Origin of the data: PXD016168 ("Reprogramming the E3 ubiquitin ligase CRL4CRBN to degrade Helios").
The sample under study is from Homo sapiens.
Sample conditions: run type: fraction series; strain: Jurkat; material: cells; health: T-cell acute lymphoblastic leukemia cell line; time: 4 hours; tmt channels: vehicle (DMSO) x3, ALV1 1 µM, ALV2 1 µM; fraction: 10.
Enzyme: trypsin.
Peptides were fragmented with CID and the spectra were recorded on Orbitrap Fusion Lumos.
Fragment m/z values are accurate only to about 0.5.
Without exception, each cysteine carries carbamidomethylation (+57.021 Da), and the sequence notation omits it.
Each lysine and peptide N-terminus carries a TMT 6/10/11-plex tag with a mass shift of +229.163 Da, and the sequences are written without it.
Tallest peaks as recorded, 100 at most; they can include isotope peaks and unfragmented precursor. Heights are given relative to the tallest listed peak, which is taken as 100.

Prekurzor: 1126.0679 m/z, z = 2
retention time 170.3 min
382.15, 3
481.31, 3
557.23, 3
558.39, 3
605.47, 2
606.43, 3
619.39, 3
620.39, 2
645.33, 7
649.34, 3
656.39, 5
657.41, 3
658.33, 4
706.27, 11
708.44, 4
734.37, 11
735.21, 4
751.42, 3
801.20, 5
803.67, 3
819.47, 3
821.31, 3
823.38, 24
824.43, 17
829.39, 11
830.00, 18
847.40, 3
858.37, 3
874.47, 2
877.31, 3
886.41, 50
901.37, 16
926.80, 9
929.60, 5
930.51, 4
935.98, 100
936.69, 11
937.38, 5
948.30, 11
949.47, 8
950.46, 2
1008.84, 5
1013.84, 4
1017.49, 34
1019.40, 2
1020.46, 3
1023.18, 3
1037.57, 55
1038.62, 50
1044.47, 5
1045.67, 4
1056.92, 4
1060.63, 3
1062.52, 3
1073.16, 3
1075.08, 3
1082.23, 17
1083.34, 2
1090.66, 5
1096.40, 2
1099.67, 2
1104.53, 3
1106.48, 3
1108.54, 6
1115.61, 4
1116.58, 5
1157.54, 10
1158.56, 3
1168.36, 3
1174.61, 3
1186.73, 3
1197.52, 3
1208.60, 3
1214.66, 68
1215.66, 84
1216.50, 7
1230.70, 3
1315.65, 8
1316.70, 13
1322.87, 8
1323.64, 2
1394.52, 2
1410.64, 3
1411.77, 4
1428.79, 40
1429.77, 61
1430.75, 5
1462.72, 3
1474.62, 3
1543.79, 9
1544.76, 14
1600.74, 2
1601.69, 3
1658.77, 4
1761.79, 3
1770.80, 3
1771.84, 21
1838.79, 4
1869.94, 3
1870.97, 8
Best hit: AISNNEADAVTLDGGLVYEA - 99%
Modified residues: only the fixed ones
Chemical formula: C94[13C]4H156N23[15N]O36
Monoisotopic mass: 2250.1219 Da
Source protein: Serotransferrin (TF, Q29443)
Position in protein: 69-88
Taxon: Bos taurus
Observed mass: 2250.121 Da
Order taken from the database: A1-A7, G15-L16, Y18-A20
Explained peaks:
- y3, 382.15
- y4, 481.31
- y7, 708.44
- y8, 823.38
- y8 isotope, 824.43
- b7, 929.60
- y9, 936.69
- y10, 1037.57
- b8, 1044.47
- b9, 1115.61
- b10, 1214.66
- b11, 1315.65
- b12-NH3, 1411.77
- b12, 1428.79
- b13, 1543.79
- b14, 1600.74
- b14 isotope, 1601.69
- b17, 1869.94